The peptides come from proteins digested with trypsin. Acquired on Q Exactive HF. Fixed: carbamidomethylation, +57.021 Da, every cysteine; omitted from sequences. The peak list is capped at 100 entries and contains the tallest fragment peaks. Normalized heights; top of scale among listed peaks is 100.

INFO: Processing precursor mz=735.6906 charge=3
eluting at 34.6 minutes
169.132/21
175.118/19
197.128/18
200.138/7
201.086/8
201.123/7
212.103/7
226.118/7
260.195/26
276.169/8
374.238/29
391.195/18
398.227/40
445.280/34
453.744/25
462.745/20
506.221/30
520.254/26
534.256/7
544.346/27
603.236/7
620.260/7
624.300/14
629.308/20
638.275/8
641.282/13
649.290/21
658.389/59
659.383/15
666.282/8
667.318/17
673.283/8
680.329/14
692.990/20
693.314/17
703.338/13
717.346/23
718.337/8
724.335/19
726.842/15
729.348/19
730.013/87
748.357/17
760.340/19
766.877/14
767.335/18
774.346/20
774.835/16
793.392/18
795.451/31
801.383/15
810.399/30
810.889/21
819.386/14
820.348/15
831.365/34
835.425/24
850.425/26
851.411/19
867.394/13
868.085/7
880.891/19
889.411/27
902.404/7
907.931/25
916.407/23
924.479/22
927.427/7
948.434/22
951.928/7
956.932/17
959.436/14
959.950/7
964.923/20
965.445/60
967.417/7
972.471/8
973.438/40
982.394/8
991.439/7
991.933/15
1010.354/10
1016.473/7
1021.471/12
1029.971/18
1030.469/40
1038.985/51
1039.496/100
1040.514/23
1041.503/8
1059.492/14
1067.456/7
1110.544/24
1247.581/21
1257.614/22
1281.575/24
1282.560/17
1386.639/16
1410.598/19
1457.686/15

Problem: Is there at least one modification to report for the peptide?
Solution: No.

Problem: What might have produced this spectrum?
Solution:
  KFDDNKAEFADEHNVANLK	99%

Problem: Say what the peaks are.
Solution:
int. KA: 200.138
int. AE: 201.086
y2: 260.195
b2: 276.169
y3: 374.238
b3: 391.195
y7^2: 398.227
y4: 445.280
y8-H2O^2: 453.744
y8^2: 462.745
b4: 506.221
y9^2: 520.254
y5: 544.346
b5-NH3: 603.236
b5: 620.260
y11^2: 629.308
b11^2: 641.282
y6: 658.389
y18^3: 692.990
y13^2: 729.348
parent-NH3^3: 730.013
b6: 748.357
b13^2: 774.346
y14^2: 793.392
y7: 795.451
b7-H2O: 801.383
b7: 819.386
b14^2: 831.365
y15^2: 850.425
b15^2: 880.891
y16^2: 907.931
b16^2: 916.407
y8: 924.479
b8: 948.434
y17-NH3^2: 956.932
b17-NH3^2: 964.923
y17^2: 965.445
b17^2: 973.438
b18-NH3^2: 1021.471
b18^2: 1029.971
y18-NH3^2: 1030.469
y18^2: 1038.985
y9: 1039.496
y10: 1110.544
y11: 1257.614
b11: 1281.575
y12: 1386.639
b12: 1410.598
y13: 1457.686